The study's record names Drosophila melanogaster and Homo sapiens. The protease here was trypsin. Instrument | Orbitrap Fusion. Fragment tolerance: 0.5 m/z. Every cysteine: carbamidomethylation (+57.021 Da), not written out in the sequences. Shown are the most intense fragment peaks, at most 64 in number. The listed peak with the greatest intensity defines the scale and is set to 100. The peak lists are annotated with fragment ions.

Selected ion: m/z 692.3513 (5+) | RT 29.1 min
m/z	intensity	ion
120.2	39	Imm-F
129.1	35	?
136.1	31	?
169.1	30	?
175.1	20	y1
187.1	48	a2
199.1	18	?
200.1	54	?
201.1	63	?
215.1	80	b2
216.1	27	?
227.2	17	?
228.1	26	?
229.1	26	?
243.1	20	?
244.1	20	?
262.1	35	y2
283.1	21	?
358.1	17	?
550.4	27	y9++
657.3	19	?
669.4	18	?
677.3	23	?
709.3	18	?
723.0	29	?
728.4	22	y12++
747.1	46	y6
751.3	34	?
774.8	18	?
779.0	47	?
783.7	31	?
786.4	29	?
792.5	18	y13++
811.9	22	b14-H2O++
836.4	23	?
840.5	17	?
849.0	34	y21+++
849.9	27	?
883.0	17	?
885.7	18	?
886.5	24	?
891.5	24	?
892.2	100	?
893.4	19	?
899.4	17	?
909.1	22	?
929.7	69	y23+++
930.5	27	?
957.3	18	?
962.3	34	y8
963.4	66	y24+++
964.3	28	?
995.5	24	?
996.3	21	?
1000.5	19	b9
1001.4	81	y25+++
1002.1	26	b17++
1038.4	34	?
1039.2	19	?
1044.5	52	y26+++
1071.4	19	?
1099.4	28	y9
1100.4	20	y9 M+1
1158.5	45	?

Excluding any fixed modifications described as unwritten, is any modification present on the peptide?
No modification to report.

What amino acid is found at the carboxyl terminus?
It is arginine (R).

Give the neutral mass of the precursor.
In daltons, 3456.720, from (m/z − 1.00728) × 5.

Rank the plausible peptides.
VDLENTIQSLREELSFKDQIHSQEINESR 99%